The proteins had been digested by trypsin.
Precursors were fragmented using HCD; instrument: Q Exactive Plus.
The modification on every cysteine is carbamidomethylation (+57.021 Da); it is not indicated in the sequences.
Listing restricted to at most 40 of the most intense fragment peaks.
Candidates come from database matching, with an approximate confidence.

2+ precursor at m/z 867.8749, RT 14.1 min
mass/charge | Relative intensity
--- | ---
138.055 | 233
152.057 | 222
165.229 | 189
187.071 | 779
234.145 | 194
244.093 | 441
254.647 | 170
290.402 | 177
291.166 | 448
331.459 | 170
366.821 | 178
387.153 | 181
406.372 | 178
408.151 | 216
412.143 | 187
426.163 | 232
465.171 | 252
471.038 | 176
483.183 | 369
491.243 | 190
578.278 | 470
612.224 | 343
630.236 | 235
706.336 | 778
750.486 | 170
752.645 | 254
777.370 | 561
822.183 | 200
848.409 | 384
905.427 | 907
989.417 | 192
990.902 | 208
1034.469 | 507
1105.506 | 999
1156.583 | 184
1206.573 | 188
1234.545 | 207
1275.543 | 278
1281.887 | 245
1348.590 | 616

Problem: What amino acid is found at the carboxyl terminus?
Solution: K = lysine.

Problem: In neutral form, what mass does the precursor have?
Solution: In daltons, 1733.735, from (m/z − 1.00728) × 2.

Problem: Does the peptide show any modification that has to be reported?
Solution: Negative.

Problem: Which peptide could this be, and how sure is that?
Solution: EAGEGGEAEGAAGASAEGSK - 0.99

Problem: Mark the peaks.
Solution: 187.071: internal-GE, 234.145: y2, 244.093: internal-GEG, 291.166: y3, 387.153: b4, 426.163: b5-H2O, 483.183: b6-H2O, 491.243: y5, 578.278: y6, 612.224: b7-H2O, 630.236: b7, 706.336: y8, 777.370: y9, 848.409: y10, 905.427: y11, 1034.469: y12, 1105.506: y13, 1234.545: y14, 1348.590: y16

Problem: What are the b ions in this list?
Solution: b4 and b7.

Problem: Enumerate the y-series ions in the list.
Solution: y2, y3, y5, y6, y8, y9, y10, y11, y12, y13, y14 and y16.

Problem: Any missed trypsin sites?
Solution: The peptide contains none.